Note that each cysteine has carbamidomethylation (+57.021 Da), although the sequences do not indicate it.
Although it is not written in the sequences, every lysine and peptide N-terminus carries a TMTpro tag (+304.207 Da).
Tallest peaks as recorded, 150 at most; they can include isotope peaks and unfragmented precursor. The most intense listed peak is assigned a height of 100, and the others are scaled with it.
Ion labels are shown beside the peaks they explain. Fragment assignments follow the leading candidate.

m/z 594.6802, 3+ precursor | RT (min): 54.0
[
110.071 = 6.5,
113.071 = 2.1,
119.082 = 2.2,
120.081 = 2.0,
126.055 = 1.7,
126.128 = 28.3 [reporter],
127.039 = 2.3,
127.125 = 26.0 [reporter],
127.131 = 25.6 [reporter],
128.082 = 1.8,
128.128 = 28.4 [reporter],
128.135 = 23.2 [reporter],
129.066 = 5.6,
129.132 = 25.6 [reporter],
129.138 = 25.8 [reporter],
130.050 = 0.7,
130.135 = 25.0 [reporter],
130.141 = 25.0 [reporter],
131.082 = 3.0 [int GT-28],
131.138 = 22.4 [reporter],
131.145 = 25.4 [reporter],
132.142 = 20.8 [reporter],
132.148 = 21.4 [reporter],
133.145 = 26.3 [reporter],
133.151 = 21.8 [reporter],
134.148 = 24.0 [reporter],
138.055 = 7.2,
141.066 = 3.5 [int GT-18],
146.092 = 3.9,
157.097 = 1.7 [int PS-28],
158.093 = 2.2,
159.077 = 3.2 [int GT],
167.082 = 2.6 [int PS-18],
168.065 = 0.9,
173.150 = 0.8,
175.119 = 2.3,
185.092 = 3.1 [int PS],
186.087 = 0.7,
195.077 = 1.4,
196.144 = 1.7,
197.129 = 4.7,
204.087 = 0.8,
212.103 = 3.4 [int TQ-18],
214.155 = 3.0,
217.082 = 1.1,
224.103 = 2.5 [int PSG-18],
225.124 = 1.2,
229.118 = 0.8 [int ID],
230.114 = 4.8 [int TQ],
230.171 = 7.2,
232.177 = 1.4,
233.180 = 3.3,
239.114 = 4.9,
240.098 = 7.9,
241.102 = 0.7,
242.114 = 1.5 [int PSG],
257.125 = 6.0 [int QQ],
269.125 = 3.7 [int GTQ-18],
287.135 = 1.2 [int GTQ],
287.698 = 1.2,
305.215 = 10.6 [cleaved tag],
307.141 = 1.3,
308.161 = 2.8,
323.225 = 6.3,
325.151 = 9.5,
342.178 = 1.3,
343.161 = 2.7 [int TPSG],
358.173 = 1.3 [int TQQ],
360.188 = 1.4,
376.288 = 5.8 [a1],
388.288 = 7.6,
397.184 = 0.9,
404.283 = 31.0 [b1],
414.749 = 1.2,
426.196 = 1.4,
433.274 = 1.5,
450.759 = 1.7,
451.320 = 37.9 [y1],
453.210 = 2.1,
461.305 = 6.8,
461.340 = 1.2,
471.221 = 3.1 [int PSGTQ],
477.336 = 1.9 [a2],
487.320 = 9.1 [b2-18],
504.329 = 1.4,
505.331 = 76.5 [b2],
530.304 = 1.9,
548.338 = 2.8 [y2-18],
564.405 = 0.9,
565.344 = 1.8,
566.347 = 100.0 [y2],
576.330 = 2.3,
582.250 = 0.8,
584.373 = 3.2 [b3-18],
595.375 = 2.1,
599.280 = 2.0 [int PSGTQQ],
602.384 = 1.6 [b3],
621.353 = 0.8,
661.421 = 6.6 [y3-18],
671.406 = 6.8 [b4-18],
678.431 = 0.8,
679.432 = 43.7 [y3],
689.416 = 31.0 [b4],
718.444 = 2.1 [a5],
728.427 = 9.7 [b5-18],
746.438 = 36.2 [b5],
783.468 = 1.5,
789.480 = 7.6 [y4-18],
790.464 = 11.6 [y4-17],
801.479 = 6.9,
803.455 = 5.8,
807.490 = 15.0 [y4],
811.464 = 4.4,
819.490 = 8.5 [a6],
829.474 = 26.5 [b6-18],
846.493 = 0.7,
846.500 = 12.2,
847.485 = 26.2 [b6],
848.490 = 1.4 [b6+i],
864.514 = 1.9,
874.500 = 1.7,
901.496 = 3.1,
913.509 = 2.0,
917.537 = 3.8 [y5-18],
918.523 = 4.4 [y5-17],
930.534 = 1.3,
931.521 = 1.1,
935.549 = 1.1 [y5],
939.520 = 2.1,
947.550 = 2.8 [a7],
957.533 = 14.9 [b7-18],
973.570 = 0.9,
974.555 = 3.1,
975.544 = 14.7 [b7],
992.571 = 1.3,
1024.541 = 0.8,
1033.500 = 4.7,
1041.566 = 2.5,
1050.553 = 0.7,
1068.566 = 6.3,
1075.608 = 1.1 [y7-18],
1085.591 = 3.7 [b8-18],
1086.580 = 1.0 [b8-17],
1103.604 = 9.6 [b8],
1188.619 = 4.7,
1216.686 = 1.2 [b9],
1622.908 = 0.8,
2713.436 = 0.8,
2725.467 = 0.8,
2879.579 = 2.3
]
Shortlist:
  VTPSGTQQIDK, confident
Modifications: only the fixed ones | Formula: C65[13C]14H134N16[15N]4O25 | Calculated monoisotopic mass: 1781.0180 Da | Mass error: +0.4 ppm | Explained intensity: 82% | Measured neutral mass: 1781.019 Da | Residues the ladder does not order: none

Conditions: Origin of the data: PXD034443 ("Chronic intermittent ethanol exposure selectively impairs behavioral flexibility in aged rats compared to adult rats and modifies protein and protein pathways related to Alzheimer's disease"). The sample derives from Rattus norvegicus. The sample: material: hippocampus; time: young adult (8 weeks old at start); tmt mix: ethanol gavage and water gavage rats; fraction: 3. The protease used was trypsin. The mass spectrometer was Q Exactive HF.